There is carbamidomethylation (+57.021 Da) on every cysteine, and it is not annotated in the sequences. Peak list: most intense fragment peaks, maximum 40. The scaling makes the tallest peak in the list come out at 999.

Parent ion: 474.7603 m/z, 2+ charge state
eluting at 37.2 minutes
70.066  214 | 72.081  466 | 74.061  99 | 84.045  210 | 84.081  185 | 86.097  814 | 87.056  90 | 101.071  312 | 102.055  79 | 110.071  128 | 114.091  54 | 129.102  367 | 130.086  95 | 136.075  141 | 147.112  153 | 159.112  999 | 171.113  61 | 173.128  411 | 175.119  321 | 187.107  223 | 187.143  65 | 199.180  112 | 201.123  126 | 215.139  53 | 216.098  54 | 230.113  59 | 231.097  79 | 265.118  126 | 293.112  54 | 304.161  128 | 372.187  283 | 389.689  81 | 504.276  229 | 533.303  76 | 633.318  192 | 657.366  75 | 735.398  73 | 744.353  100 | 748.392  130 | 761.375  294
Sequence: SISQTVTGR
Confidence: 35%
Other candidates: none of these (confidence 65%)
Measured neutral mass: 947.506 Da
Peaks accounted for:
72.081 imm. V
74.061 imm. T
84.045 imm. Q-NH3
86.097 imm. L/I
101.071 imm. Q
173.128 a2
175.119 y1
201.123 b2
533.303 y5
748.392 y7

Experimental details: The sample was taken from Mus musculus. Sample details: genotype: wild type. Protease used: trypsin. MS instrument: Q Exactive Plus | fragmentation: HCD.